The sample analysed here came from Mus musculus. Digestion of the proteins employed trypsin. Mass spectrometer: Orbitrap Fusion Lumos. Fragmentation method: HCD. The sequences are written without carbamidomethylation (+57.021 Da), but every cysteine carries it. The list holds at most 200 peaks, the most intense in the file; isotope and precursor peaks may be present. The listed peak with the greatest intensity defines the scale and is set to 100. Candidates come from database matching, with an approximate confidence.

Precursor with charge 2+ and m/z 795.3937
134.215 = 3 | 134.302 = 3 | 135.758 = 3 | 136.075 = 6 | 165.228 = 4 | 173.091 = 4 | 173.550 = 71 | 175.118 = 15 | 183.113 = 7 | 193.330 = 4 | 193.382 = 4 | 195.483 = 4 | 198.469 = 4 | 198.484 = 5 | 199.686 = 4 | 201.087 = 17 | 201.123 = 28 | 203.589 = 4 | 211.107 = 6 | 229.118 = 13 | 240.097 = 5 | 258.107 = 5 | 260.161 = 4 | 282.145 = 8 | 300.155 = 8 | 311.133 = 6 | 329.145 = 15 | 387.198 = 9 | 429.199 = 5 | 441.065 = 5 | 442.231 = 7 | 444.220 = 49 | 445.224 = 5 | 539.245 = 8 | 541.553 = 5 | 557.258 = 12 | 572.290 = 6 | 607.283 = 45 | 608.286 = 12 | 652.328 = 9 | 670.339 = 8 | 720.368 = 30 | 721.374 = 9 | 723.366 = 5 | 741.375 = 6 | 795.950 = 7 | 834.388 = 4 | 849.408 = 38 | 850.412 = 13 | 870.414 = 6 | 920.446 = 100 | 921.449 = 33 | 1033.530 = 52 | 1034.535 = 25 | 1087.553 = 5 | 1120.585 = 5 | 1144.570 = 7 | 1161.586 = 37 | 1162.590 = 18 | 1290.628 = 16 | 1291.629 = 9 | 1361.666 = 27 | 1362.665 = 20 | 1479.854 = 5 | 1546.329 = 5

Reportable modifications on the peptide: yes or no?
No, none to report.

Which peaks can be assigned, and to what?
175.12 y1, 387.20 y3, 444.22 y4, 607.28 y5, 720.37 y6, 849.41 y7, 920.45 y8, 1033.53 y9, 1161.59 y10, 1290.63 y11, 1361.67 y12, 229.12 b2, 300.16 b3, 429.20 b4, 557.26 b5, 670.34 b6, 741.38 b7, 870.41 b8, 1144.57 y10-NH3, 572.29 y10-H2O++, 211.11 b2-H2O, 282.15 b3-H2O, 539.25 b5-H2O, 652.33 b6-H2O, 723.37 b7-H2O, 201.12 a2, 173.09 int. AE-CO, 201.09 int. AE, 240.10 int. EQ-H2O, 258.11 int. EQ, 311.13 int. AEQ-H2O, 329.15 int. AEQ, 442.23 int. AEQL, 136.08 Imm-Y, 445.22 y4 13C, 608.29 y5 13C, 721.37 y6 13C, 850.41 y7 13C, 921.45 y8 13C, 1034.54 y9 13C, 1162.59 y10 13C, 1291.63 y11 13C, 1362.67 y12 13C

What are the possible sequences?
EVAEQLAEIYGPDR
Certainty: very high, 99%

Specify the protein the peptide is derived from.
Dolichol-phosphate mannosyltransferase subunit 1 (Dpm1, O70152), residues 73 to 86.

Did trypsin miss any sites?
No.